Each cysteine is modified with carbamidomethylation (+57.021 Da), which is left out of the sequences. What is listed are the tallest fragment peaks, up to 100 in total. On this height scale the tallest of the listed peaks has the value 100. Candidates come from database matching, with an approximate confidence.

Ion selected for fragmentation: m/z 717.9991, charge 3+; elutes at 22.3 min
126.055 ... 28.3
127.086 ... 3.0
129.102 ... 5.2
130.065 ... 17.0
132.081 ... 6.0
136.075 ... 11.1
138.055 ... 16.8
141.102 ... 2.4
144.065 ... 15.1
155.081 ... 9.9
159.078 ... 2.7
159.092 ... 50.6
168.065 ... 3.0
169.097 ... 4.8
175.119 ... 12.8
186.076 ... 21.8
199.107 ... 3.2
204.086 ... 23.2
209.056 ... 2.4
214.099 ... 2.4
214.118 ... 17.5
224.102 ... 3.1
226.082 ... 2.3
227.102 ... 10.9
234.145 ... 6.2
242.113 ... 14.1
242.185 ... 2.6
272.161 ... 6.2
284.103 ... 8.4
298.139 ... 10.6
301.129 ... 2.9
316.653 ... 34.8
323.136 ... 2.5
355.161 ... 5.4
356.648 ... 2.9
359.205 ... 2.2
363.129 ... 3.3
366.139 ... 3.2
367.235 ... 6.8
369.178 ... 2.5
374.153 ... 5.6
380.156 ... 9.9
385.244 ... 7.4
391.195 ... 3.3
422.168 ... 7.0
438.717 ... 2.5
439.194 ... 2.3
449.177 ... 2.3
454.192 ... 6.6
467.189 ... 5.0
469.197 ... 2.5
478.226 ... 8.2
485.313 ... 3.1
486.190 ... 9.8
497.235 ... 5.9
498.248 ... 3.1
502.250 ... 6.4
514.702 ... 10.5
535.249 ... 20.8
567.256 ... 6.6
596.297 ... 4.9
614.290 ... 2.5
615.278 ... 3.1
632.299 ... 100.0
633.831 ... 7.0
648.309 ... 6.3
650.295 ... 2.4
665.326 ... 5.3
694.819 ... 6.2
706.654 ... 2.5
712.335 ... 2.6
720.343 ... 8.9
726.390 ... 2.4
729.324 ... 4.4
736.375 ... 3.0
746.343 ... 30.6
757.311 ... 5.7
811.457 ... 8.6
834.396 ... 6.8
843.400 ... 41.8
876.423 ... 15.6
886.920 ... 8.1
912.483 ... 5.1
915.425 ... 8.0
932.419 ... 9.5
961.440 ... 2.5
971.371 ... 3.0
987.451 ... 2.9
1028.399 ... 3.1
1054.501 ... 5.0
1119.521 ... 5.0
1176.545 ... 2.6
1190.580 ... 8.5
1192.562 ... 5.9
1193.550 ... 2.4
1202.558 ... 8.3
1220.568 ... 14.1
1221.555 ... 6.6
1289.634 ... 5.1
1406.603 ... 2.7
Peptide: [Gln->pyro-Glu]-QNPGSPRPGSTGTWNPGSSER [almost certain]
Molecular formula: C89H134N30O33
Explained intensity: 51%
Species: Homo sapiens
Measured neutral mass: 2150.975 Da
Order not fixed by the main ion series: Q1-N2, P6-R7, P8-S10, T11-G12, S19-E20
Assigned peaks: 175.119 is y1, 391.195 is y3, 478.226 is y4, 535.249 is y5, 632.299 is y6, 316.653 is y6(2+), 746.343 is y7, 932.419 is y8, 843.400 is y16(2+), 886.920 is y17(2+), 915.425 is y18(2+), 226.082 is b2, 323.136 is b3, 380.156 is b4, 467.189 is b5, 720.343 is b7, 961.440 is b10, 1119.521 is b12, 1220.568 is b13, 614.290 is y6-H2O, 615.278 is y6-NH3, 729.324 is y7-NH3, 834.396 is y16-H2O(2+), 209.056 is b2-NH3, 363.129 is b4-NH3, 449.177 is b5-H2O, 1202.558 is b13-H2O, 694.819 is b14-H2O(2+), 439.194 is a5, 127.086 is int PG-CO, 155.081 is int PG, 159.078 is int TG, 224.102 is int PGS-H2O, 242.113 is int PGS, 301.129 is int WN, 159.092 is Imm-W

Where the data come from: The sample was taken from Homo sapiens. Recorded for this sample: material: urine; clinical group: healthy; extract: protein fraction (ultrafiltration retentate, digested); fraction: fraction 3-5; method: LC-MS/MS, Q Exactive. For these spectra the fragmentation method was HCD.